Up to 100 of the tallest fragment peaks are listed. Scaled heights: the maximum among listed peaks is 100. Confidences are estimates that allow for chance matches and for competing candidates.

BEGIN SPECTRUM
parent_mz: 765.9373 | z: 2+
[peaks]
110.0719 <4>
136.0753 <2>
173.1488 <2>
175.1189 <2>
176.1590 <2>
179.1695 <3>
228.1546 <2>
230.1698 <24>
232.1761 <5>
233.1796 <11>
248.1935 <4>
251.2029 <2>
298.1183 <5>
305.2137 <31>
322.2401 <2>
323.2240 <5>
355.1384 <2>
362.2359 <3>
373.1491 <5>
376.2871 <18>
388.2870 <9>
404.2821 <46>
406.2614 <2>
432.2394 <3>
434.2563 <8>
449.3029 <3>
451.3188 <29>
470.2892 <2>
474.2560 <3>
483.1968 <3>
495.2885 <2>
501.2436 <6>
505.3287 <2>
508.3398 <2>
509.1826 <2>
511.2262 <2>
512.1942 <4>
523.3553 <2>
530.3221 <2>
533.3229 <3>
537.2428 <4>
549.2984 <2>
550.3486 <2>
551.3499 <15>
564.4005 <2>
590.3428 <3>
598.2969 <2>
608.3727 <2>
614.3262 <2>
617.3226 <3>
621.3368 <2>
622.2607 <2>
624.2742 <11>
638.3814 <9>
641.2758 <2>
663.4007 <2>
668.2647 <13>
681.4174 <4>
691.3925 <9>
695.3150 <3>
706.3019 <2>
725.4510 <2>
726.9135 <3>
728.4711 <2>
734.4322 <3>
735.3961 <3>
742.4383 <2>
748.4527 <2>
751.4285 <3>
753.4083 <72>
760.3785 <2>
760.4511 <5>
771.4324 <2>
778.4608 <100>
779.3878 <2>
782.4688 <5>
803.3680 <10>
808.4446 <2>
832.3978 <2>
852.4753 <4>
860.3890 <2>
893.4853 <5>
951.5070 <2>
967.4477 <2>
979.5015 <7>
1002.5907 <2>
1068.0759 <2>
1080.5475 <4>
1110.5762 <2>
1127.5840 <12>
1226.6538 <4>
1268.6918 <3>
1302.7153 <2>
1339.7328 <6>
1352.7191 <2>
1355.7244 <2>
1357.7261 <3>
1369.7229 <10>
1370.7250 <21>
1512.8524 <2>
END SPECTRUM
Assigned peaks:
m/z 305.2137: whole tag
m/z 376.2871: a1
m/z 404.2821: b1
m/z 451.3188: y1
m/z 523.3553: a2
m/z 551.3499: b2
m/z 638.3814: b3
m/z 663.4007: y3-H2O
m/z 735.3961: b4-H2O
m/z 753.4083: b4
m/z 760.4511: y4-H2O
m/z 778.4608: y4
m/z 893.4853: y5
m/z 951.5070: a6
m/z 979.5015: b6
m/z 1080.5475: b7
m/z 1127.5840: y7
ID: [TMTpro]-VFSDPETK[TMTpro] - 99%
Calculated monoisotopic mass: 1529.8587 Da
Precursor mass error: +0.9 ppm
Intensity explained: 53%
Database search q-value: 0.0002
Protein: Proline-rich protein 14 (Prr14, Q7TPN9)
Location: 459-466
Taxon: Mus musculus
Precursor neutral mass: 1529.860 Da
Order not fixed by the main ion series: P5-E6

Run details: Sample from Mus musculus. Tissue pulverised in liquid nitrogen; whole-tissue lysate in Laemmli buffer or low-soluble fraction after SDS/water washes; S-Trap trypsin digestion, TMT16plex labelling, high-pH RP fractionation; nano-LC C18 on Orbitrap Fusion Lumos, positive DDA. The protein sample was treated with trypsin for digestion. The instrument used was Orbitrap Fusion Lumos.